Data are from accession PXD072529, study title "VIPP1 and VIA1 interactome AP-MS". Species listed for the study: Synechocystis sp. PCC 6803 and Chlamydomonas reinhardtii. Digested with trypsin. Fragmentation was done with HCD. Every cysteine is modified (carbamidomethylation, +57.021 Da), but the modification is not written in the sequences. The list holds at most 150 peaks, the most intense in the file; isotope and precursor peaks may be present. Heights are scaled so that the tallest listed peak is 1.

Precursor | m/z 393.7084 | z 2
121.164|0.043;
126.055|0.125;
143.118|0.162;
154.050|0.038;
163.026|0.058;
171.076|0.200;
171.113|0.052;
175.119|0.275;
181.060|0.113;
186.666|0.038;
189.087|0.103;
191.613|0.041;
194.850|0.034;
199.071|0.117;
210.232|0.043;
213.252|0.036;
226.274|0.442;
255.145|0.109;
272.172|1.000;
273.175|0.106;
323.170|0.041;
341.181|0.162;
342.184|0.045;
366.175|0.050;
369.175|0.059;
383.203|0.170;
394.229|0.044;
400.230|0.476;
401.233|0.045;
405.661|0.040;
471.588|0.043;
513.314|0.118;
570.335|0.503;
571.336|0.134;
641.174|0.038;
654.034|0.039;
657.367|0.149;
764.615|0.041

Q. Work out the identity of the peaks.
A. y1 +R 175.12, y2 +P 272.17, y3 +Q 400.23, y4 +L 513.31, y5 +G 570.34, y6 +S 657.37, y2-NH3 255.15, y3-NH3 383.20, b2-H2O 199.07, b4-H2O 369.18, a2 189.09, internal GL-CO 143.12, internal GL 171.11, y2 isotope 273.18, y3 isotope 401.23, y5 isotope 571.34

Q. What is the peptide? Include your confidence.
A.
- ESGLQPR - 99%

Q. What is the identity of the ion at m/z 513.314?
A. m/z 513.314: y4, the last 4 residues (LQPR), charge 1+.

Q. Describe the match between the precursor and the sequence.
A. Expected m/z 393.7089; deviation -1.2 ppm.

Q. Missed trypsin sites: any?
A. Count: 0.